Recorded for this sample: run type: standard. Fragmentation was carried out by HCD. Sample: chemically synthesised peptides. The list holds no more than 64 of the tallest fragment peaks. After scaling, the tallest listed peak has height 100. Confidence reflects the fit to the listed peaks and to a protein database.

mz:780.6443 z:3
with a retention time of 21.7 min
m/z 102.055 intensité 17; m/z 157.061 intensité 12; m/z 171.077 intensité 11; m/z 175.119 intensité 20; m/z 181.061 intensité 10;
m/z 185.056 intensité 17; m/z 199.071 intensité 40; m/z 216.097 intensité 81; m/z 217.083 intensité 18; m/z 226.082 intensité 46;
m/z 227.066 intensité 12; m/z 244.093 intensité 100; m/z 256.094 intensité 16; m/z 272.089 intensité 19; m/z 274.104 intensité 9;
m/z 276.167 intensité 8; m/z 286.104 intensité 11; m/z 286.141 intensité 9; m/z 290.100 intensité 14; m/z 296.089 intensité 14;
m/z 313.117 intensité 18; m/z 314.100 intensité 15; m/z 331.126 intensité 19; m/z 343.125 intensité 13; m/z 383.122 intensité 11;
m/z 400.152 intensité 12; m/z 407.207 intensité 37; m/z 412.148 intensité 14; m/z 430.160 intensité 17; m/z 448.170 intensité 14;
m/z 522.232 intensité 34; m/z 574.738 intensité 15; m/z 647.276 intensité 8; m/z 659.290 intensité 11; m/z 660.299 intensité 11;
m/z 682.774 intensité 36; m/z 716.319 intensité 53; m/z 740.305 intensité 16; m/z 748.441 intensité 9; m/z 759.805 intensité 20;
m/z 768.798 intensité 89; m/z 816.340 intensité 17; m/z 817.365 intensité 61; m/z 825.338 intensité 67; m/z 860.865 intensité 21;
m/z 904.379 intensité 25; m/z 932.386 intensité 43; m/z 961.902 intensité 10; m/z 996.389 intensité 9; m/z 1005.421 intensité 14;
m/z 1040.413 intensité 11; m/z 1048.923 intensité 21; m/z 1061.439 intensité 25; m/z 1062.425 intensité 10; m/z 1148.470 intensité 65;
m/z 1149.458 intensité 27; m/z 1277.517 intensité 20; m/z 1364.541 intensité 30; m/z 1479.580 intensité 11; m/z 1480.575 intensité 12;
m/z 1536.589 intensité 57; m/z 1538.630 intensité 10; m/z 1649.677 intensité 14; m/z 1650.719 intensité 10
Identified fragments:
244.093,b2+
768.798,y14++
216.097,a2+
825.338,y15++
1148.470,y10+
817.365,y7+
1536.589,y14+
716.319,y6+
226.082,b2-H2O+
932.386,y8+
199.071,internal ES-H2O
407.207,y3+
682.774,y12++
522.232,y4+
1364.541,y12+
904.379,y17++
1061.439,y9+
860.865,y16++
1048.923,y20++
759.805,y14-H2O++
1277.517,y11+
175.119,y1+
272.089,internal SSD-H2O
331.126,b3+
313.117,b3-H2O+
217.083,internal ES
102.055,Imm-E
816.340,y15-H2O++
256.094,internal DSA-H2O
314.100,b3-NH3+
574.738,y10++
1005.421,y19++
290.100,internal SSD
1649.677,y15+
1480.575,y13+ 13C
227.066,b2-NH3+
400.152,b4-H2O+
1479.580,y13+
659.290,y5+
1040.413,y20-NH3++
961.902,y18++
286.141,internal LGD
274.104,internal DSA
996.389,y19-H2O++
276.167,y2+
Peptide call: NESSDSALGDSESEDTGHDMTR 99%
Elemental formula: C88H138N28O45S | Calculated monoisotopic mass: 2338.9092 Da | Precursor neutral mass: 2338.911 Da